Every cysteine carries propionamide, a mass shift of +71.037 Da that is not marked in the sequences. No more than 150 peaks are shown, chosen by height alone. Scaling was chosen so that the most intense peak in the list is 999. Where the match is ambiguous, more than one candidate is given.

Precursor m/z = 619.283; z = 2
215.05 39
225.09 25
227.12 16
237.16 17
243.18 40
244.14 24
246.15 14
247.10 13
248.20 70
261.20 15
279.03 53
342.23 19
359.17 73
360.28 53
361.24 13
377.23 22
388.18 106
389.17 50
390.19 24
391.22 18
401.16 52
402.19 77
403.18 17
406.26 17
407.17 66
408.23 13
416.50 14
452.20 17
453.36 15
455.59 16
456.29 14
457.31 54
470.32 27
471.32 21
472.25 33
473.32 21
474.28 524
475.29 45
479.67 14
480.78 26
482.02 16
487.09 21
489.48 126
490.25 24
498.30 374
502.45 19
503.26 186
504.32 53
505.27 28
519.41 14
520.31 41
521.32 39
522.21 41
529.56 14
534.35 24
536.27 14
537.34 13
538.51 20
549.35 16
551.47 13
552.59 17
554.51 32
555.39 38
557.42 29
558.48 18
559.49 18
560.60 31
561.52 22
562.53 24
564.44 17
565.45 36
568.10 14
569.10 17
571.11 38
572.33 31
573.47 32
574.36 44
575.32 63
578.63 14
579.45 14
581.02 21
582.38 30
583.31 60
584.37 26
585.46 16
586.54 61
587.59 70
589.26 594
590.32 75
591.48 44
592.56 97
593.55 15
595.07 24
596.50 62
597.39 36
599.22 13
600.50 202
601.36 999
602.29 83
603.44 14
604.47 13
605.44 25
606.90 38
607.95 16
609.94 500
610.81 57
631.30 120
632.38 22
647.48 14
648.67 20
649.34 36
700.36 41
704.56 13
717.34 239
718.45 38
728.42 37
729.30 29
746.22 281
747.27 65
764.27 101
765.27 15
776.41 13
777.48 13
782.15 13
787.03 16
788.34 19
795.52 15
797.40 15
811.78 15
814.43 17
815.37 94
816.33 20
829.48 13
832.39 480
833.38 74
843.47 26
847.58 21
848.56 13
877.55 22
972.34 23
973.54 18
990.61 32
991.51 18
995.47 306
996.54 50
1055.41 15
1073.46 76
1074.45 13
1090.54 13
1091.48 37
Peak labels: b2-H2O = 225.09, b2 = 243.18, y2 = 248.20, y3 = 377.23, b3-H2O = 388.18, y4 = 474.28, y4 iso1 = 475.29, y8-H2O 2+ = 489.48, y8 2+ = 498.30, b4-H2O = 503.26, b4-H2O iso1 = 504.32, y5 = 589.26, y5 iso1 = 590.32, precursor-H2O 2+ = 609.94, b5-H2O = 631.30, b5-H2O iso1 = 632.38, b5 = 649.34, y6-NH3 = 700.36, y6 = 717.34, y6 iso1 = 718.45, b6-H2O = 746.22, b6 = 764.27, b6 iso1 = 765.27, y7-NH3 = 815.37, y7-NH3 iso1 = 816.33, y7 = 832.39, b7-H2O = 843.47, b8-H2O = 972.34, b8-H2O iso1 = 973.54, y8 = 995.47, y8 iso1 = 996.54, b9-H2O = 1073.46
Rank 1: ELYDQDPETK (99%)
Modified residues: none | Formula: C53H80N12O22 | Explained intensity: 51% | Bond coverage: 7 of 9 | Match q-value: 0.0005 | Source protein: DNA polymerase III subunit alpha (dnaE, Q180P3) | Location: 480-489 | Neutral mass: 1236.551 Da

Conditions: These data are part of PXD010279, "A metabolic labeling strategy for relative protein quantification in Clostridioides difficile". Source organism: Clostridioides difficile 630. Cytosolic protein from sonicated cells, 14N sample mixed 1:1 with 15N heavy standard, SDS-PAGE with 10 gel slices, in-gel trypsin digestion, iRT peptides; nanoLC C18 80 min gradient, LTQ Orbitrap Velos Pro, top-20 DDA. The sample: strain: 630Δerm; material: cells; extract: cytosolic protein fraction; medium: brain heart infusion (BHI) complex medium; time: late exponential phase; internal standard: 15N-labelled cells grown on 15N-CDCM. The protease here was trypsin. Fragment spectra were generated by CID and measured on LTQ Orbitrap Velos. The fragment scans are low resolution (about ±0.5 m/z).